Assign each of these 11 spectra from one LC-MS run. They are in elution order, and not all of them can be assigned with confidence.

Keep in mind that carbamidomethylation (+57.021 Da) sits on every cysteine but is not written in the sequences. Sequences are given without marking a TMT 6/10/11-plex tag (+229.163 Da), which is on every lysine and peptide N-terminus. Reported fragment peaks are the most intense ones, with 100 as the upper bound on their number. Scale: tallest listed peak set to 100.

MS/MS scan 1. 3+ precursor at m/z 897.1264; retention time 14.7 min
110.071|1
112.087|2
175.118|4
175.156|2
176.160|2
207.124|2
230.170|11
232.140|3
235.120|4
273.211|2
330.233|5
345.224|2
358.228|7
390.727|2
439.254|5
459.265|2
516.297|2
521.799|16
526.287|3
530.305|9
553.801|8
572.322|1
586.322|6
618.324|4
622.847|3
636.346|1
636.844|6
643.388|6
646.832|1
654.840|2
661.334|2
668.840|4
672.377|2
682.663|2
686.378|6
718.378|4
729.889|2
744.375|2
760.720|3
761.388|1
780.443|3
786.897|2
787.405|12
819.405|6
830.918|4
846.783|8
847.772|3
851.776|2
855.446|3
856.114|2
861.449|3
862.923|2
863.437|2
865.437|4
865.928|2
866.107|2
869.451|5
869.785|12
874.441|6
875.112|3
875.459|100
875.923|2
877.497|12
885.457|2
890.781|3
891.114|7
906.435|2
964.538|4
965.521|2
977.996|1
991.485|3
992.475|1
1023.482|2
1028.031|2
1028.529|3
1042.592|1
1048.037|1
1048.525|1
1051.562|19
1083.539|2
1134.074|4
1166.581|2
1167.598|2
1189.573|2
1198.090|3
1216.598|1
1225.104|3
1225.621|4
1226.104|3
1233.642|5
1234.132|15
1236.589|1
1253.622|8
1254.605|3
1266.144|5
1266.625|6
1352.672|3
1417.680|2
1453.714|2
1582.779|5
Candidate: QM(ox)EKDETVSDSSPHIANIGR via the M+1 peak, very strong, 99%
Fragment matches:
- p-CH4SO^3, 875.46
- y10, 1051.56
- y8, 877.50
- cleaved tag, 230.17
- y5, 530.31
- y12, 1253.62
- b5^2, 553.80
- b1, 358.23
- p-NH3^3, 891.11
- b10^2, 819.41
- y6, 643.39
- y15, 1582.78
- y8^2, 439.25
- a1, 330.23
- y1, 175.12
- b8^2, 718.38
- b6^2, 618.32
- y9, 964.54
- b7^2, 668.84
- y2, 232.14
- y13, 1352.67
- p-H2O^3, 890.78
- y17^2 M+1, 1028.53
- y10^2, 526.29
- y7, 780.44
- y14, 1453.71
- b12^2, 906.44
- y7^2, 390.73
- y4, 459.27
- y3, 345.22
- y11, 1166.58
- b14^2, 1023.48
- y17^2, 1028.03
- y18-H2O^2, 1083.54
- b11^2, 862.92
- R-NH3 immonium, 112.09
- y12-NH3, 1236.59
- H immonium, 110.07
- b5-CH4SO, 1042.59

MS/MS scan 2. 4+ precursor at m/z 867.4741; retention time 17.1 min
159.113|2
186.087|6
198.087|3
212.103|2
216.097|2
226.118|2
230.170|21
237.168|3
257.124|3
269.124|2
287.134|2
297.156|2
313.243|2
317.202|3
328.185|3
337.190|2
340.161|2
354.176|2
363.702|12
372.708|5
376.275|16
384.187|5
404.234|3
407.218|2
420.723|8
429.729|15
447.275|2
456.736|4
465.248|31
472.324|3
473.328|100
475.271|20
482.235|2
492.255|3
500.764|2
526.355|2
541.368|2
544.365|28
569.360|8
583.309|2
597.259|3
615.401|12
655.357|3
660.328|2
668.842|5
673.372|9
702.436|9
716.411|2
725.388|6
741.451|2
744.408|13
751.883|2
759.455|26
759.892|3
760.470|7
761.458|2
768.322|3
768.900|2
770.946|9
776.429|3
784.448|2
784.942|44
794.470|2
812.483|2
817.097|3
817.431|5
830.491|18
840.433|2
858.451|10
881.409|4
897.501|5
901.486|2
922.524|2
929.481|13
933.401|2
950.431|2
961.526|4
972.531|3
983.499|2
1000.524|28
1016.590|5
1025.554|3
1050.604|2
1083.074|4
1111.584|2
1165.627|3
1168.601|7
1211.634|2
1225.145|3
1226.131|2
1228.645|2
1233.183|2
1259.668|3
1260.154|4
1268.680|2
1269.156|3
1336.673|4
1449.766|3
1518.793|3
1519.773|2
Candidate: SSAPTANAAPNKPQQQDGNLSVAGSAAPK via the M+2 peak, very strong, 99%
Fragment matches:
- y2, 473.33
- b12^2, 784.94
- b9, 1000.52
- y3, 544.37
- y6, 759.46
- cleaved tag, 230.17
- b3, 475.27
- y7, 830.49
- y1, 376.28
- b6, 744.41
- b8, 929.48
- y4, 615.40
- b7, 858.45
- b5, 673.37
- y5, 702.44
- internal-PNK, 569.36
- b19^2, 1168.60
- internal-AN, 186.09
- internal-PTAN, 384.19
- b14^2, 897.50
- y9, 1016.59
- b17^2, 1083.07
- b15^2, 961.53
- b21-NH3^2, 1260.15
- b5-H2O, 655.36
- y2^2, 237.17
- internal-AGS-H2O, 198.09
- b16^2, 1025.55
- b2, 404.23
- b12-NH3^2, 776.43
- b20^2, 1225.15
- b1, 317.20
- a9, 972.53
- internal-PQQQD, 597.26
- internal-QQ, 257.12
- y7-H2O, 812.48
- a3, 447.28
- b18^2, 1111.58
- internal-PQQ, 354.18
- internal-PQQQ, 482.24
- y6-H2O, 741.45
- internal-PNKPQ, 794.47
- internal-PN, 212.10
- y20^2, 1233.18
- b7-H2O, 840.43
- a6, 716.41
- internal-TAN-H2O, 269.12
- internal-AGS, 216.10
- internal-PQ, 226.12
- y3-H2O, 526.36
- internal-TAN, 287.13
- b9-NH3, 983.50
- internal-PNKPQQ, 922.52

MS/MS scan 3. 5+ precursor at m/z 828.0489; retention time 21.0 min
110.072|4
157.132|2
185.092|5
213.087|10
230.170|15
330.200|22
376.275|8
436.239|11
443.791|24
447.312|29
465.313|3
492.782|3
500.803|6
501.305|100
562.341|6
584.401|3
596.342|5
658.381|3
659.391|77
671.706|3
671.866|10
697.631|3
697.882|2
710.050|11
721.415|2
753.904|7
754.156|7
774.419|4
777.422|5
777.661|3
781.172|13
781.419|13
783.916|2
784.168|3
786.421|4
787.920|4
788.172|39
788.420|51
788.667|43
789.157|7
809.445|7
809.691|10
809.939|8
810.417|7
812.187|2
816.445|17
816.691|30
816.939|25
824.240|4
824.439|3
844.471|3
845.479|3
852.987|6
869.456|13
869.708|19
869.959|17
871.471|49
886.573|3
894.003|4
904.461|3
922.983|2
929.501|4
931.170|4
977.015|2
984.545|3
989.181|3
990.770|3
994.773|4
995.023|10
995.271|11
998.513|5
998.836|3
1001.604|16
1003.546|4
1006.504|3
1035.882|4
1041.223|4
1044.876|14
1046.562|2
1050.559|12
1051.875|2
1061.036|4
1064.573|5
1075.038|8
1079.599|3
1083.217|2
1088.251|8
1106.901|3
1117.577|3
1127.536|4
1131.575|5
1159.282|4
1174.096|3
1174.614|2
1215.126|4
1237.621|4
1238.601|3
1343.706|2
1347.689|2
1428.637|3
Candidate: AKIDDPEDSKPEDWDKPEHIPDPDAK via the M+3 peak, very strong, 99%
Fragment matches:
- b5^2, 501.31
- y4, 659.39
- y6, 871.47
- y2, 447.31
- b4^2, 443.79
- y4^2, 330.20
- b5, 1001.60
- cleaved tag, 230.17
- y21^3, 1044.88
- b19^3, 1050.56
- y6^2, 436.24
- b13^3, 710.05
- y13-NH3^2, 995.02
- b8^2, 671.87
- internal-DP, 213.09
- y1, 376.28
- b20^3, 1088.25
- b15^3, 810.42
- y3, 562.34
- y11^2, 852.99
- internal-DP-CO, 185.09
- b13^2, 1064.57
- b10^3, 596.34
- internal-PEDSK, 786.42
- y18^3, 931.17
- b10^2, 894.00
- y5, 774.42
- b15^2, 1215.13
- b16^3, 929.50
- y13^2, 1003.55
- H immonium, 110.07
- b4, 886.57
- b12^3, 671.71
- y7^2, 492.78
- y11-NH3^2, 844.47
- y7, 984.55
- y16^2, 1174.10
- internal-KPEH, 721.42
- y22^3, 1083.22

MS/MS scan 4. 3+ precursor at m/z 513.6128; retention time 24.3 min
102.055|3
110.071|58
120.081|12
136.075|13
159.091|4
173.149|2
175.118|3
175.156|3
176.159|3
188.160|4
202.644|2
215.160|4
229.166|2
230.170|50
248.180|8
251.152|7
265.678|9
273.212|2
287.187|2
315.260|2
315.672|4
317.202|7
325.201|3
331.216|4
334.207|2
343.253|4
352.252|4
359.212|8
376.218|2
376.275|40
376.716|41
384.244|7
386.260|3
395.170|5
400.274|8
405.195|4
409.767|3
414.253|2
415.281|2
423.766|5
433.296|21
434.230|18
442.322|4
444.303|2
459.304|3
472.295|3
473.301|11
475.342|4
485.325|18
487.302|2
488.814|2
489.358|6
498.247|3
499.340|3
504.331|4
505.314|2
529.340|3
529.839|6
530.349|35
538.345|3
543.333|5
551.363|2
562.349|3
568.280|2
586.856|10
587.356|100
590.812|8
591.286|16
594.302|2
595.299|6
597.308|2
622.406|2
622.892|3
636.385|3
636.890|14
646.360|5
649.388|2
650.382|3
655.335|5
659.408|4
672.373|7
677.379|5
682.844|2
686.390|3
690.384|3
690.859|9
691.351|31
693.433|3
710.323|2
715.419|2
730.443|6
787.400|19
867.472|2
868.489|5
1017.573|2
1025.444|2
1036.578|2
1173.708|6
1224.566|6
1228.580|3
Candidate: ELAEDAPWK with a sodium ion in place of a proton (+21.982 Da); the site is not settled, weak, 40%
Fragment matches:
- cleaved tag, 230.17
- y1, 376.28
- y5^2, 434.23
- y8^2, 590.81
- b1, 359.21
- b4, 672.37
- y4, 730.44
- b3, 543.33
- y3, 659.41
- W immonium, 159.09
- a1, 331.22
- E immonium, 102.06
- y2, 562.35
- b2, 472.30
- a2, 444.30

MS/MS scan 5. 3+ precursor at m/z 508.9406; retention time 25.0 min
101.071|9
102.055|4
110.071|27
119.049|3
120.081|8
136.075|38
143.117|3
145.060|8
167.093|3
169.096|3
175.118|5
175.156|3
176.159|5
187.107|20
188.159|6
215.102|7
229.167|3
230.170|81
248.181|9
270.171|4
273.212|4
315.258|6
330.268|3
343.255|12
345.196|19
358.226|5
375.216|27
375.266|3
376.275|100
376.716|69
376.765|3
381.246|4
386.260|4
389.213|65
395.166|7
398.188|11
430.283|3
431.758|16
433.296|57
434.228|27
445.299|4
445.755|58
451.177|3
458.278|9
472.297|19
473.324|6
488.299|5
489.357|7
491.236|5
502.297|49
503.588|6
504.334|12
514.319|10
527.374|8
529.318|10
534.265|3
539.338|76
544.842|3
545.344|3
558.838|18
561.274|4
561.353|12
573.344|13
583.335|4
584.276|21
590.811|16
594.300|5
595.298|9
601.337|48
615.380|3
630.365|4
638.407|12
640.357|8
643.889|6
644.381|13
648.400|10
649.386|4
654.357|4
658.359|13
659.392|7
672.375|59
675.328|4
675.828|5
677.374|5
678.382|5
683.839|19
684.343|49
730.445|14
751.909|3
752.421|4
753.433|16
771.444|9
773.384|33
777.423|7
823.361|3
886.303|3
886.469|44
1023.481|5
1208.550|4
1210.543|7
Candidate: none found

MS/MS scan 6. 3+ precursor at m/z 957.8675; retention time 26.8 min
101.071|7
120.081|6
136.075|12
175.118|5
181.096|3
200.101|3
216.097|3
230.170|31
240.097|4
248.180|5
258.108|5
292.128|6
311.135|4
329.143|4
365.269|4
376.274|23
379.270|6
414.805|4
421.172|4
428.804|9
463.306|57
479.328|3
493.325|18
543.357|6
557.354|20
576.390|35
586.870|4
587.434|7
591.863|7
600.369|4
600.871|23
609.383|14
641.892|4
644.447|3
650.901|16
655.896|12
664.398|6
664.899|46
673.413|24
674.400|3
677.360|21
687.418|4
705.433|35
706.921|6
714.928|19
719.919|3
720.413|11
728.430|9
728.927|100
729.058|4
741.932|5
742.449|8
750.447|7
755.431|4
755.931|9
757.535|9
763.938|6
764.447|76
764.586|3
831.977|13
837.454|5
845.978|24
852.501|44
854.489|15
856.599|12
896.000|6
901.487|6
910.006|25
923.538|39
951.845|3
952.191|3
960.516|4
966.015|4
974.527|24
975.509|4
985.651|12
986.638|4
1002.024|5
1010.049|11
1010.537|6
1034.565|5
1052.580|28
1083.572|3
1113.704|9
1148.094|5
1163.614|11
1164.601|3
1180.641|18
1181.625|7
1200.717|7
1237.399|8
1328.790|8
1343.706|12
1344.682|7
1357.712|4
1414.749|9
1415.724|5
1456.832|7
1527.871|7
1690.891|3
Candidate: KGIVEQSQQAYQEAFEISK via the M+1 peak, very strong, 99%
Fragment matches:
- b9^2, 728.93
- b10^2, 764.45
- y2, 463.31
- b8^2, 664.90
- y5, 852.50
- y6, 923.54
- y4, 705.43
- y3, 576.39
- cleaved tag, 230.17
- y7, 1052.58
- b12^2, 910.01
- b11^2, 845.98
- b13^2, 974.53
- y1, 376.27
- b7^2, 600.87
- b6^2, 557.35
- y8, 1180.64
- b5^2, 493.33
- b8-H2O^2, 655.90
- y9, 1343.71
- Y immonium, 136.08
- b4, 856.60
- b5, 985.65
- y8-NH3, 1163.61
- b14^2, 1010.05
- b9-NH3^2, 720.41
- b3, 757.54
- b4^2, 428.80
- b10-NH3^2, 755.93
- y10, 1414.75
- b6, 1113.70
- b8, 1328.79
- b7-H2O^2, 591.86
- b10, 1527.87
- Q immonium, 101.07
- b3^2, 379.27
- internal-YQ, 292.13
- F immonium, 120.08
- b12-NH3^2, 901.49
- y7-H2O, 1034.57
- internal-EQ, 258.11
- b16^2, 1148.09
- internal-QEA, 329.14
- y4-H2O, 687.42
- b13-NH3^2, 966.02
- internal-EQ-H2O, 240.10
- internal-YQE, 421.17
- internal-QEA-H2O, 311.14
- b9-H2O^2, 719.92
- internal-QA, 200.10
- b2, 644.45
- b15^2, 1083.57
- internal-QS, 216.10

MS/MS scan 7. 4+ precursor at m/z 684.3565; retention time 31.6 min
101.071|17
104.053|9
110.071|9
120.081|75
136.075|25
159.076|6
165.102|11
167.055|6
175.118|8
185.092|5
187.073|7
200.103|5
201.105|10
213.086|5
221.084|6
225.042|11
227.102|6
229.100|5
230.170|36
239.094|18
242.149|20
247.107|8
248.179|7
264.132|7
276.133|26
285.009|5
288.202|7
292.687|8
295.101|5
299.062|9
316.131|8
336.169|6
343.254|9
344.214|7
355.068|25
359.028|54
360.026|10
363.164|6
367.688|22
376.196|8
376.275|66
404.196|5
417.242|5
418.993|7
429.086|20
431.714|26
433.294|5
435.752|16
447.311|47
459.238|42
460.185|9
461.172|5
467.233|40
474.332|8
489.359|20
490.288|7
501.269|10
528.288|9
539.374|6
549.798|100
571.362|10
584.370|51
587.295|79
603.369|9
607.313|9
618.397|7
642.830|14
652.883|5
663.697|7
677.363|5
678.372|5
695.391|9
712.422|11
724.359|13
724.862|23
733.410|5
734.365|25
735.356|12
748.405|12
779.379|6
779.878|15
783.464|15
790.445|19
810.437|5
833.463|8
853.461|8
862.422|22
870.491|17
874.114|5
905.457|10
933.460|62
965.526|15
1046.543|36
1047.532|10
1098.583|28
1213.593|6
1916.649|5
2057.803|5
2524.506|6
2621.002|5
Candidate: NN(deam)QFQALLQYADPMSAQHAK, strong, 90% or N(deam)NQFQALLQYADPMSAQHAK, very weak, 10%
Fragment matches, taking the likeliest candidate:
- y8^2, 549.80
- b3, 587.30
- F immonium, 120.08
- y1, 376.28
- b6, 933.46
- y3, 584.37
- y2, 447.31
- b2, 459.24
- cleaved tag, 230.17
- b7, 1046.54
- y8, 1098.58
- internal-QF, 276.13
- b4, 734.37
- Y immonium, 136.08
- y11^2 M+1, 724.86
- b5, 862.42
- internal-LQ, 242.15
- Q immonium, 101.07
- y6, 870.49
- y6^2, 435.75
- y12-NH3^2, 779.88
- y5, 783.46
- y10^2, 642.83
- y11^2, 724.36
- y4, 712.42
- internal-PM-CO, 201.11
- y7^2, 501.27
- H immonium, 110.07
- y9^2, 607.31
- M immonium, 104.05
- internal-PMS, 316.13
- y3^2, 292.69
- b1, 344.21
- internal-AD, 187.07
- internal-SA, 159.08
- y12-H2O^2, 779.38
- internal-QYA, 363.16
- internal-PM, 229.10
- internal-QA, 200.10
- internal-DP, 213.09
- internal-DP-CO, 185.09

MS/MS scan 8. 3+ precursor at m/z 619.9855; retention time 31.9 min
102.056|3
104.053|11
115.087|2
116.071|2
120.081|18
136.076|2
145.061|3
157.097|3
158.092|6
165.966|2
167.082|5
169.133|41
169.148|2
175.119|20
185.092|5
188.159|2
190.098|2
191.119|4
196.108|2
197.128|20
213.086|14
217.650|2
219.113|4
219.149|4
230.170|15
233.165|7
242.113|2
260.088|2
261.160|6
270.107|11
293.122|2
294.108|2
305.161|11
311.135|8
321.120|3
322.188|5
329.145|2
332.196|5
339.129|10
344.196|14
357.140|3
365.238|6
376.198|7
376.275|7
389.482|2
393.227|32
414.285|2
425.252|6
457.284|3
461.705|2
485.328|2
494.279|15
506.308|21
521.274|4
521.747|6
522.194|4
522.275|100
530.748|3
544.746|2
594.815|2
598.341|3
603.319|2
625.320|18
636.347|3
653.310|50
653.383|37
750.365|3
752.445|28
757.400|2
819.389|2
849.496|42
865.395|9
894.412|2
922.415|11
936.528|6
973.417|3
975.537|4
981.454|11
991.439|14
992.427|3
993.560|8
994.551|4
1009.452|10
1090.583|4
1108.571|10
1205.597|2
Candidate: YEMPN(deam)GSPVFIAFR, very strong, 99%
Fragment matches:
- b2, 522.28
- b3, 653.31
- y7, 849.50
- internal-PV-CO, 169.13
- y5, 653.38
- y6, 752.45
- y4, 506.31
- y1, 175.12
- internal-PV, 197.13
- a3, 625.32
- F immonium, 120.08
- a2, 494.28
- cleaved tag, 230.17
- internal-PN(deam), 213.09
- internal-PVF, 344.20
- b7-H2O, 991.44
- b6, 922.42
- y2-NH3, 305.16
- M immonium, 104.05
- a7, 981.45
- internal-PN(deam)G, 270.11
- b7, 1009.45
- y10, 1108.57
- b5, 865.40
- y9, 993.56
- y3-NH3, 376.20
- internal-FI-CO, 233.17
- a1, 365.24
- y1-NH3, 158.09
- y7^2, 425.25
- internal-FI, 261.16
- y8, 936.53
- internal-SP, 185.09
- y2, 322.19
- internal-SP-H2O, 167.08
- internal-FIA, 332.20
- y9-H2O, 975.54
- internal-AF, 219.11
- internal-AF-CO, 191.12
- internal-PN(deam)GS, 357.14
- y5-NH3, 636.35
- internal-PVFI, 457.28
- b4, 750.37
- b7-NH3, 992.43
- E immonium, 102.06
- internal-SP-CO, 157.10
- internal-GS, 145.06
- internal-N(deam)GS, 260.09
- internal-GSP, 242.11
- y11^2, 603.32
- Y immonium, 136.08

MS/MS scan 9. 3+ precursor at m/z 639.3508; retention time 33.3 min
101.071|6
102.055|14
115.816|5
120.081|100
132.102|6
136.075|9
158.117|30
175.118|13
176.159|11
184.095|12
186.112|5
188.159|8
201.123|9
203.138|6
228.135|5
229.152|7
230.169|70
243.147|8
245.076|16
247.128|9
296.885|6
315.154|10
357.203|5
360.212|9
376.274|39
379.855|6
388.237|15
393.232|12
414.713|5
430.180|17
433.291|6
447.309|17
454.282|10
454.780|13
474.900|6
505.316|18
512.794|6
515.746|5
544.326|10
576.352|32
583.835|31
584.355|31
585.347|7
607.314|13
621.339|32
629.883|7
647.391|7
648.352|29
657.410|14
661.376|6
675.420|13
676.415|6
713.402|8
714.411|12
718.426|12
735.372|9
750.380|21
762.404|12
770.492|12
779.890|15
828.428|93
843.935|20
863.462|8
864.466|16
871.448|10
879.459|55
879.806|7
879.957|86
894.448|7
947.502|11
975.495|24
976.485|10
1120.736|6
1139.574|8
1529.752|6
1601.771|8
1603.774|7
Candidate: YLDEIVQEVEAK with a sodium ion in place of a proton (+21.982 Da) (unlocalised), strong, 90%
Fragment matches:
- cleaved tag, 230.17
- y1, 376.27
- y3, 576.35
- b3, 621.34
- y8^2, 583.84
- y9^2, 648.35
- b4, 750.38
- y2, 447.31
- E immonium, 102.06
- y4-H2O, 657.41
- y4, 675.42
- y11^2, 762.40
- b1, 393.23
- Y immonium, 136.08
- b5, 863.46
- Q immonium, 101.07

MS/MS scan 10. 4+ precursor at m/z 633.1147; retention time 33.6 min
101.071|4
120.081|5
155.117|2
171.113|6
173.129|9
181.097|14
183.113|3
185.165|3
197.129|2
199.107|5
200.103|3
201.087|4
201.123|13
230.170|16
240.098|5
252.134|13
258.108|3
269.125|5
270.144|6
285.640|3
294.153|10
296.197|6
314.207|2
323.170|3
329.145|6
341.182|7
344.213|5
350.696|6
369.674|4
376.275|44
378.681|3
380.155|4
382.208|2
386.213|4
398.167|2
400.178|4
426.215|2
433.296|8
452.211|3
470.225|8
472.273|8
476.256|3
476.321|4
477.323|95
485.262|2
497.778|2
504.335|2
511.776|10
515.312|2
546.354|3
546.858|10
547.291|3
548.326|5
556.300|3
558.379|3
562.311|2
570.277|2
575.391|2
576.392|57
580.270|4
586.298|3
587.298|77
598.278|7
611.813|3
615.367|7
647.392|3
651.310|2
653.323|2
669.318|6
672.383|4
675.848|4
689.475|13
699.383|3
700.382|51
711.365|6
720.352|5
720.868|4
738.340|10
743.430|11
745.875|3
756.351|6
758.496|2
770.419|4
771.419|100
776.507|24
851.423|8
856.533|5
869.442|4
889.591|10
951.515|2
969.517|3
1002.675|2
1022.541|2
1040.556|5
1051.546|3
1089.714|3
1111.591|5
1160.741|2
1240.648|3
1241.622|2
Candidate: NQDLAPTAAEQASILSLVTK via the M+1 peak, very strong, 99%
Fragment matches:
- b5, 771.42
- y2, 477.32
- b3, 587.30
- y3, 576.39
- b4, 700.38
- y1, 376.28
- y5, 776.51
- cleaved tag, 230.17
- internal-PT-H2O, 181.10
- internal-APT-H2O, 252.13
- y4, 689.48
- internal-SI, 201.12
- y6, 889.59
- internal-SI-CO, 173.13
- internal-PTAAE, 470.23
- b2, 472.27
- internal-APTA, 341.18
- internal-PTAAEQ, 598.28
- internal-SIL-H2O, 296.20
- internal-APT, 270.14
- internal-PT-CO, 171.11
- internal-AEQ, 329.15
- b8, 1040.56
- b9, 1111.59
- internal-EQ-H2O, 240.10
- internal-PT, 199.11
- b1, 344.21
- internal-AE, 201.09
- Q immonium, 101.07
- a4, 672.38
- b7, 969.52
- internal-EQ, 258.11
- y8, 1089.71
- internal-QA, 200.10
- y3-H2O, 558.38
- internal-SI-H2O, 183.11
- y7, 1002.68
- y5-H2O, 758.50
- b7-H2O, 951.52
- y9, 1160.74
- internal-SIL, 314.21
- b8-H2O, 1022.54
- b3-NH3, 570.28

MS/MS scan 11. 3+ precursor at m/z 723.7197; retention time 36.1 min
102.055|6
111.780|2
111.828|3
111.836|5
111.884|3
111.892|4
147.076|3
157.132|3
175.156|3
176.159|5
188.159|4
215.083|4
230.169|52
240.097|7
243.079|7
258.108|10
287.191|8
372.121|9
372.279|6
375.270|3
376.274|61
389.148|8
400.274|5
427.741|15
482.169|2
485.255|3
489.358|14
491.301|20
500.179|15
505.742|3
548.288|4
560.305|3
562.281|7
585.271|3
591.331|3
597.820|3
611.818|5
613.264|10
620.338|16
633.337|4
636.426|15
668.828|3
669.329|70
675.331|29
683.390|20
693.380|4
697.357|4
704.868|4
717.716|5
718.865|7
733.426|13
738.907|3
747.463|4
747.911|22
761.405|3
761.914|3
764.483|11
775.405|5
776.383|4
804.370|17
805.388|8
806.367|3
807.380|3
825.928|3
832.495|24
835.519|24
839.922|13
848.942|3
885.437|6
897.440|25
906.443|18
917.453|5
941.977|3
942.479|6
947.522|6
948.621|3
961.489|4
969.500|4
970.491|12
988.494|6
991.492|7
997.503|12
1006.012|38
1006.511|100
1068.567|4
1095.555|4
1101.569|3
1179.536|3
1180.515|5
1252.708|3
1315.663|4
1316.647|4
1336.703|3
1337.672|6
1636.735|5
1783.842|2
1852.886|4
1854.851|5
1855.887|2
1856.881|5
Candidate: GLCDELALVDVLEDK + a sodium ion in place of a proton (+21.982 Da) (site open), strong, 90%
Fragment matches:
- y1, 376.27
- cleaved tag, 230.17
- b4, 675.33
- y5, 832.50
- y11^2, 747.91
- y10^2, 683.39
- y2, 491.30
- b5, 804.37
- y3, 620.34
- y4, 733.43
- b7-H2O, 970.49
- b1, 287.19
- internal-LCD, 389.15
- a2, 372.28
- y13^2, 885.44
- b7, 988.49
- y14^2 M+1, 942.48
- E immonium, 102.06
- b6, 917.45
- p-H2O^3, 717.72
- b2, 400.27
- a5, 776.38
- y7, 1068.57
- y6, 969.50
- y8^2, 591.33
- y14^2, 941.98
- y11-H2O^2, 738.91
- b3, 560.31
- b8, 1101.57
- y6^2, 485.26

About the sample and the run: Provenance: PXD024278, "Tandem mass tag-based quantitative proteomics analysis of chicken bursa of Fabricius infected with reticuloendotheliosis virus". The sample comes from Gallus gallus. The study examines how reticuloendotheliosis virus infection changes the proteome of the chicken bursa of Fabricius over time. Uninfected control chickens were compared with chickens 7, 14, 21 and 28 days after intraperitoneal infection, three chickens per group, using TMT labelling with all groups pooled in each multiplexed set. Conditions of this sample: strain: specific-pathogen-free chicken; material: bursa of Fabricius; fraction: 5. Digestion was done with trypsin. Instrument: Q Exactive Plus, HCD.